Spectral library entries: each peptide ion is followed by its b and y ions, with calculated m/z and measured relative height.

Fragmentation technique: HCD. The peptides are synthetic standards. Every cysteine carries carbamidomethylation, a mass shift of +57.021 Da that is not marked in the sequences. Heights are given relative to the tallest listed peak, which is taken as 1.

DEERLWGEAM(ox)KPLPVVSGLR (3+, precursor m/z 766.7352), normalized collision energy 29
175.119 0.03 "y1"
245.077 0.03 "b2"
364.227 0.10 "y7++"
469.295 0.04 "y9++"
508.228 0.04 "b8++"
530.221 0.02 "b4"
531.325 0.04 "y5"
533.343 0.08 "y10++"
543.746 0.04 "b9++"
606.860 0.02 "y11++"
617.264 0.02 "b10++"
630.393 0.03 "y6"
642.379 0.07 "y12++"
643.305 0.05 "b5"
681.311 0.02 "b11++"
727.446 0.65 "y7"
729.838 0.04 "b12++"
786.380 0.11 "b13++"
829.384 0.15 "b6"
840.530 0.05 "y8"
886.405 0.06 "b7"
937.583 1.00 "y9"
977.491 0.03 "b17++"
1015.448 0.18 "b8"
1062.543 0.02 "b19++"
1065.678 0.06 "y10"
1086.485 0.16 "b9"
1233.521 0.25 "b10"
1361.615 0.07 "b11"

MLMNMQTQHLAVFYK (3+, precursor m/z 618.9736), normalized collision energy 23
147.113 0.01 "y1"
245.132 0.29 "b2"
310.176 0.02 "y2"
376.172 0.03 "b3"
439.250 0.01 "y7++"
457.245 0.03 "y3"
490.215 0.02 "b4"
503.279 0.01 "y8++"
553.803 0.04 "y9++"
556.313 0.01 "y4"
558.243 0.01 "b9++"
614.785 0.01 "b10++"
617.833 0.06 "y10++"
621.256 0.01 "b5"
627.350 0.02 "y5"
650.304 0.01 "b11++"
683.353 0.08 "y11++"
699.838 0.01 "b12++"
740.374 0.30 "y12++"
773.372 0.01 "b13++"
805.895 1.00 "y13++"
862.437 0.22 "y14++"
877.493 0.01 "y7"
1005.552 0.01 "y8"
1106.599 0.01 "y9"
1234.658 0.01 "y10"

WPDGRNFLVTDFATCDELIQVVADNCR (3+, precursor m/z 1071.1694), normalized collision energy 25
175.119 0.05 "y1"
449.193 0.25 "y3"
543.280 0.06 "b9++"
564.219 0.35 "y4"
635.257 0.85 "y5"
651.317 0.18 "b11++"
734.325 0.94 "y6"
760.370 0.14 "b13++"
810.894 0.09 "b14++"
833.393 0.58 "y7"
846.888 0.07 "y14++"
882.406 0.05 "y15++"
948.423 0.17 "b16++"
961.452 1.00 "y8"
986.484 0.16 "b8"
1012.944 0.31 "b17++"
1013.454 0.31 "y17++"
1069.486 0.41 "b18++"
1074.536 0.54 "y9"
1085.553 0.23 "b9"
1126.028 0.37 "b19++"
1186.600 0.07 "b10"
1187.620 0.19 "y10"
1190.057 0.21 "b20++"
1239.592 0.20 "b21++"
1289.126 0.14 "b22++"
1301.627 0.13 "b11"
1316.663 0.11 "y11"
1431.690 0.11 "y12"
1519.733 0.12 "b13"
1763.805 0.05 "y15"

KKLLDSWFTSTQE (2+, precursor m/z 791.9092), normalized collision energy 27
148.060 0.24 "y1"
257.197 0.25 "b2"
276.119 0.99 "y2"
370.281 0.25 "b3"
377.167 0.50 "y3"
464.199 0.25 "y4"
483.365 0.33 "b4"
509.790 0.07 "b8++"
560.313 0.14 "b9++"
565.246 0.41 "y5"
598.392 0.53 "b5"
603.830 0.17 "b10++"
654.353 0.23 "b11++"
685.424 0.19 "b6"
712.315 0.22 "y6"
718.383 1.00 "b12++"
871.504 0.47 "b7"
898.394 0.06 "y7"
985.426 0.07 "y8"
1018.572 0.69 "b8"
1119.620 0.64 "b9"
1206.652 0.40 "b10"
1307.699 0.43 "b11"

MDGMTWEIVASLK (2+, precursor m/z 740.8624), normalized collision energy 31
147.113 0.09 "y1"
247.075 0.36 "b2"
260.197 0.08 "y2"
304.096 1.00 "b3"
347.229 0.21 "y3"
418.266 0.34 "y4"
435.137 0.04 "b4"
473.274 0.01 "y8++"
517.334 0.28 "y5"
523.798 0.01 "y9++"
536.184 0.04 "b5"
630.419 0.28 "y6"
722.264 0.01 "b6"
759.461 0.45 "y7"
851.306 0.01 "b7"
945.540 0.63 "y8"
964.390 0.01 "b8"
1046.588 0.72 "y9"
1177.629 0.06 "y10"
1234.650 0.25 "y11"
1349.677 0.20 "y12"

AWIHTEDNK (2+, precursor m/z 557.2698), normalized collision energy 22
147.113 0.09 "y1"
258.124 0.95 "b2"
261.156 1.00 "y2"
371.208 0.18 "b3"
372.170 0.16 "y6++"
376.183 0.07 "y3"
428.712 0.65 "y7++"
505.225 0.07 "y4"
508.267 0.22 "b4"
521.751 0.21 "y8++"
606.273 0.34 "y5"
609.314 0.08 "b5"
738.357 0.06 "b6"
743.332 0.76 "y6"
853.384 0.70 "b7"
856.416 0.44 "y7"
967.427 0.08 "b8"

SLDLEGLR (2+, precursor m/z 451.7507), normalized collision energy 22
175.119 0.02 "y1"
201.123 0.35 "b2"
288.203 0.01 "y2"
294.179 0.01 "y5++"
316.150 0.19 "b3"
345.224 0.12 "y3"
351.693 0.01 "y6++"
408.235 0.03 "y7++"
429.234 0.03 "b4"
474.267 0.19 "y4"
558.277 0.02 "b5"
587.351 0.18 "y5"
615.298 0.01 "b6"
702.378 1.00 "y6"
728.383 0.01 "b7"
815.462 0.01 "y7"

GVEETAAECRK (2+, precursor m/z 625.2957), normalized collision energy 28
147.113 0.03 "y1"
157.097 0.30 "b2"
286.140 0.18 "b3"
303.214 0.04 "y2"
367.684 0.01 "y6++"
415.182 0.12 "b4"
418.208 0.13 "y7++"
463.245 0.19 "y3"
482.729 0.29 "y8++"
516.230 0.10 "b5"
547.251 1.00 "y9++"
552.243 0.01 "b10++"
587.267 0.08 "b6"
592.287 0.25 "y4"
596.785 0.07 "y10++"
658.304 0.04 "b7"
663.324 0.49 "y5"
734.361 0.48 "y6"
787.347 0.03 "b8"
835.409 0.53 "y7"
964.452 0.30 "y8"
1093.494 0.23 "y9"
1103.479 0.04 "b10"

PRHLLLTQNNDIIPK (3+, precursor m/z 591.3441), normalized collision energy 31
147.113 0.26 "y1"
244.166 1.00 "y2"
252.656 0.12 "b4++"
254.161 0.08 "b2"
309.198 0.34 "b5++"
357.250 0.07 "y3"
365.740 0.20 "b6++"
391.220 0.17 "b3"
416.264 0.13 "b7++"
470.334 0.04 "y4"
480.293 0.07 "b8++"
504.304 0.36 "b4"
521.780 0.05 "y9++"
537.314 0.07 "b9++"
585.361 0.07 "y5"
617.388 0.55 "b5"
651.849 0.54 "b11++"
699.404 0.14 "y6"
708.391 0.25 "b12++"
730.472 0.27 "b6"
813.446 0.26 "y7"
941.505 0.18 "y8"
1042.553 0.20 "y9"

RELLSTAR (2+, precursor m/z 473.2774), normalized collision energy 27
175.119 1.00 "y1"
246.156 0.05 "y2"
286.151 0.14 "b2"
347.204 0.04 "y3"
399.235 0.04 "b3"
434.236 0.11 "y4"
512.319 0.21 "b4"
547.320 0.11 "y5"
599.351 0.18 "b5"
660.404 0.32 "y6"
700.399 0.32 "b6"
771.436 0.84 "b7"
789.446 0.58 "y7"

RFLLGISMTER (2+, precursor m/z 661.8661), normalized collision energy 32
175.119 1.00 "y1"
405.209 0.03 "y3"
417.261 0.04 "b3"
530.345 0.14 "b4"
587.366 0.07 "b5"
623.282 0.06 "y5"
700.450 0.29 "b6"
787.482 0.23 "b7"
793.387 0.32 "y7"
906.471 0.26 "y8"
918.523 0.27 "b8"
1019.555 0.46 "y9"
1019.571 0.46 "b9"
1148.613 0.59 "b10"
1166.624 0.70 "y10"

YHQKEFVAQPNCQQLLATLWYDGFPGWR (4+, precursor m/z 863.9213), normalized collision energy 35
175.119 0.28 "y1"
258.140 0.12 "y4++"
301.130 0.34 "b2"
361.198 0.03 "y2"
418.220 0.10 "y3"
429.188 0.17 "b3"
448.223 0.02 "b11+++"
466.735 0.03 "b7++"
501.566 0.06 "b12+++"
502.253 0.08 "b8++"
515.273 0.75 "y4"
544.253 0.03 "b13+++"
557.283 0.05 "b4"
566.283 0.13 "b9++"
586.939 0.07 "b14+++"
624.633 0.02 "b15+++"
662.328 0.12 "b16+++"
662.341 0.12 "y5"
671.831 0.11 "b11++"
686.326 0.06 "b5"
719.362 1.00 "y6"
734.854 0.02 "y12++"
751.846 0.06 "b12++"
815.875 0.11 "b13++"
833.394 0.09 "b6"
834.389 0.56 "y7"
879.904 0.22 "b14++"
932.462 0.17 "b7"
936.446 0.17 "b15++"
992.989 0.04 "b16++"
997.453 0.61 "y8"
1003.500 0.14 "b8"
1012.488 0.02 "b25+++"
1028.507 0.02 "b17++"
1131.558 0.24 "b9"
1183.532 0.42 "y9"
1296.616 0.06 "y10"
1397.664 0.06 "y11"
1468.701 0.06 "y12"
1469.703 0.05 "b24++"

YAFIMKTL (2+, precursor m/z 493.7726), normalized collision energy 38
132.102 0.13 "y1"
235.108 1.00 "b2"
361.245 0.67 "y3"
382.176 0.17 "b3"
412.241 0.05 "y7++"
492.285 0.40 "y4"
495.260 0.02 "b4"
605.369 0.12 "y5"
752.438 0.07 "y6"
823.475 0.02 "y7"